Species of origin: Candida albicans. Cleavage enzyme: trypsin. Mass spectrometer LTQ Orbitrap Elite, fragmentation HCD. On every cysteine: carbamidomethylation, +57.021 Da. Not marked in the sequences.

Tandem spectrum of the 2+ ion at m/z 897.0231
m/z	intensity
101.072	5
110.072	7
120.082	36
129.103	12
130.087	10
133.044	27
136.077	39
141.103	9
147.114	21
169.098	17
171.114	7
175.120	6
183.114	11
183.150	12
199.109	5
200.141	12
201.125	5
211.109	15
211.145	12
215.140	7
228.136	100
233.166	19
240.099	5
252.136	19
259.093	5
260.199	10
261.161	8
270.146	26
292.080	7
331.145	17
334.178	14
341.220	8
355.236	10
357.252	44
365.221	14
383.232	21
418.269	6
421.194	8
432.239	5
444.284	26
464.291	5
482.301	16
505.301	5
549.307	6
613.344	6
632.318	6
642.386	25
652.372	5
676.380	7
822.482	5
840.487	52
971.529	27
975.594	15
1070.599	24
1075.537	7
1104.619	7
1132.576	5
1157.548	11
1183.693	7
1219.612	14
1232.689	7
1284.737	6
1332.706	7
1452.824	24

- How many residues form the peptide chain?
  17 amino acid residues.

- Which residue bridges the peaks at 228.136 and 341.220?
  The separation is 113.084, consistent with leucine or isoleucine (L/I) at residue mass 113.084.

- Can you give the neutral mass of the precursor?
  From (m/z − 1.00728) × 2 we get 1792.032 Da.

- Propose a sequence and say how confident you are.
  1) LNIPATIVMPTPTPSIK (98%)

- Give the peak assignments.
  147.114 (y1), 260.199 (y2), 444.284 (y4), 642.386 (y6), 840.487 (y8), 971.529 (y9), 1070.599 (y10), 1183.693 (y11), 1284.737 (y12), 1452.824 (y14), 228.136 (b2), 341.220 (b3), 129.103 (y1-H2O), 130.087 (y1-NH3), 822.482 (y8-H2O), 211.109 (b2-NH3), 200.141 (a2), 141.103 (internal PA-CO), 169.098 (internal PA), 171.114 (internal PT-CO), 183.114 (internal SI-H2O), 183.150 (internal IP-CO), 199.109 (internal PT), 201.125 (internal SI), 211.145 (internal IP), 215.140 (internal TI), 252.136 (internal PAT-H2O), 270.146 (internal PAT), 383.232 (internal IPAT), 482.301 (internal PATIV), 613.344 (internal PATIVM)
Likely also present: LFCISGHVNEPCTVEEEMSIPLK (3+), giving 261.161 (b2), 357.252 (y3), 421.194 (b3), 1075.537 (y9), 1157.548 (b10)